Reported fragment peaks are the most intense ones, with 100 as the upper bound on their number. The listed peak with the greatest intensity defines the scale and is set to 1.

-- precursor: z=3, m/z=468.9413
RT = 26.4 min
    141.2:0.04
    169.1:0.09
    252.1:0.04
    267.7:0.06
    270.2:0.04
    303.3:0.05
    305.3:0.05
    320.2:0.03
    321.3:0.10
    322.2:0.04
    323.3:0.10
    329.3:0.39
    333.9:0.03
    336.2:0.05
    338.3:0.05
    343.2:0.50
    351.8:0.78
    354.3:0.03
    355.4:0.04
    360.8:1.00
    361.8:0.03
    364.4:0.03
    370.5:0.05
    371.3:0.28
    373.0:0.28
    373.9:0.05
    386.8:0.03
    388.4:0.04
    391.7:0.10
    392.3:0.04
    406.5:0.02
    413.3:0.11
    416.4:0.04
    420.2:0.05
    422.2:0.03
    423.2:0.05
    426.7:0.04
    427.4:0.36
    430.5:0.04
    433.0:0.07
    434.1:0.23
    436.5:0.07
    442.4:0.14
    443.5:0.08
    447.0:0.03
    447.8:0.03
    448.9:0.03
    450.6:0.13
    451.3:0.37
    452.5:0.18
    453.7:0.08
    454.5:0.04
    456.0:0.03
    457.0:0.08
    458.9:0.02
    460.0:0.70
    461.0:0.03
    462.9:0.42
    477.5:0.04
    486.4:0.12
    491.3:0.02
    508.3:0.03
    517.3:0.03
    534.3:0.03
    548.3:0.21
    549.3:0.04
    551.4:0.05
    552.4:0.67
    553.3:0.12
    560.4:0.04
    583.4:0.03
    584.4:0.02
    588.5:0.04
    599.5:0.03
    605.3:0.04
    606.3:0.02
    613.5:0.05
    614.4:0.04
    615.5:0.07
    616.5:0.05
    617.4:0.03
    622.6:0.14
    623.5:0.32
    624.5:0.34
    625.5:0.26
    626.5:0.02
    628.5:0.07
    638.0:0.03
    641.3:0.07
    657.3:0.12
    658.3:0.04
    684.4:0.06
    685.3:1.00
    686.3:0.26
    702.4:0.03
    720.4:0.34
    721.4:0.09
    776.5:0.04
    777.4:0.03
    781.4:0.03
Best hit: (tmtpro)-EGGHPATK(tmtpro)
Match confidence: 0.99
Molecular formula: C49[13C]14H103N13[15N]4O18 | Monoisotopic mass: 1403.8018 Da | Precursor mass error: +0.2 ppm | Intensity explained: 46% | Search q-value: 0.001 | Species: Homo sapiens | Order not fixed by the main ion series: none
Peak identities: 451.3 -> y1; 552.4 -> y2; 623.5 -> y3; 720.4 -> y4; 360.8 -> y4(2+); 486.4 -> y7(2+); 491.3 -> b2; 548.3 -> b3; 685.3 -> b4; 343.2 -> b4(2+); 391.7 -> b5(2+); 427.4 -> b6(2+); 462.9 -> precursor-18(3+); 549.3 -> b3 13C; 553.3 -> y2 13C; 686.3 -> b4 13C; 721.4 -> y4 13C

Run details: The sample was taken from Homo sapiens. Experimental condition: strain: HEK293; material: streptavidin pulldown of cell lysate; extract: biotinylated proteins (BASU proximity labelling, streptavidin enrichment); mixed conditions: ZIKV sfRNA-BoxB or control RNA motif, Zika virus or mock infection. The digest was prepared with trypsin. Precursors were fragmented using CID; instrument: Q Exactive HF. Expect fragment mass errors of up to 0.5 m/z.